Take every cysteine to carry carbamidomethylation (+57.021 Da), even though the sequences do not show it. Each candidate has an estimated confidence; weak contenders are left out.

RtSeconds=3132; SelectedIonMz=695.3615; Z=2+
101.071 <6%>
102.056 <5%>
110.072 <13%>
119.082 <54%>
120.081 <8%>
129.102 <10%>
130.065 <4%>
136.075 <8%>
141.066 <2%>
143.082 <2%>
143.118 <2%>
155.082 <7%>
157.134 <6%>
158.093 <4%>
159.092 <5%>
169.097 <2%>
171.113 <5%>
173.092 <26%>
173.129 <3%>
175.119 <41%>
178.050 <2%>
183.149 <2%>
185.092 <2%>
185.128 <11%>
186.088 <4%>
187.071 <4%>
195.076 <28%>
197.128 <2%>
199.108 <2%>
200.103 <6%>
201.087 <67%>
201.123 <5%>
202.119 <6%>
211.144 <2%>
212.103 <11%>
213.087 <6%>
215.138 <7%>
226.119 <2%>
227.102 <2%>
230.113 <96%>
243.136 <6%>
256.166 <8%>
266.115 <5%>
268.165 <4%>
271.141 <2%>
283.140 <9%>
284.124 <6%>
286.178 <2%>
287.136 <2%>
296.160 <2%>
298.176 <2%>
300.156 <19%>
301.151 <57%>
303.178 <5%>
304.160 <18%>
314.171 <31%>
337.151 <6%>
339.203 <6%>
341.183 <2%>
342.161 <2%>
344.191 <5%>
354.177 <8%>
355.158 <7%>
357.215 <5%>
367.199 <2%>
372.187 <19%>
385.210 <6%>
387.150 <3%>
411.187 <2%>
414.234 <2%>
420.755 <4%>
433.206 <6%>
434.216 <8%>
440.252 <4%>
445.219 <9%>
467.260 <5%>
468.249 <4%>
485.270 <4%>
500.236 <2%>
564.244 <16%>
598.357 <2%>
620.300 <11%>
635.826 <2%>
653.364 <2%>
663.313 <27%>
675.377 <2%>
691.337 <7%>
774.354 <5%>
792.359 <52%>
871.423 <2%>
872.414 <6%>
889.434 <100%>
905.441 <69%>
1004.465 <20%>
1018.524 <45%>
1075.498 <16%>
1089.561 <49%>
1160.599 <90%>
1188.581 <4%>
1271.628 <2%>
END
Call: TQAALLEVMEER
Probability correct: 0.90
PTMs: none
Molecular formula: C58H100N16O21S
Error: +8.3 ppm
Intensity explained: 56%
Bonds covered: 10 of 11
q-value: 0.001
Protein match: Regulatory protein (FRAAL1298, Q0RR63)
Organism: Frankia alni
Residues whose order the peaks leave open: T1-Q2
Fragment ions:
175.119,y1
304.160,y2
433.206,y3
564.244,y4
663.313,y5
792.359,y6
905.441,y7
1018.524,y8
1089.561,y9
1160.599,y10
230.113,b2
301.151,b3
372.187,b4
485.270,b5
598.357,b6
158.093,y1-17
287.136,y2-17
1271.628,y11-17
635.826,y11-18(2+)
212.103,b2-18
213.087,b2-17
283.140,b3-18
284.124,b3-17
354.177,b4-18
355.158,b4-17
467.260,b5-18
468.249,b5-17
202.119,a2
344.191,a4
143.082,internal AA
157.134,internal AL-28
185.128,internal AL
200.103,internal QA
215.138,internal LE-28
243.136,internal LE
256.166,internal AAL
271.141,internal QAA
101.071,imm. Q
102.056,imm. E

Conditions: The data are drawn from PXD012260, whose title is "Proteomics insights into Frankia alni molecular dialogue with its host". organism=Frankia alni ACN14a. Conditions of this sample: strain: ACN14a. Enzyme used for proteolysis: trypsin. Instrument for these spectra: Q Exactive.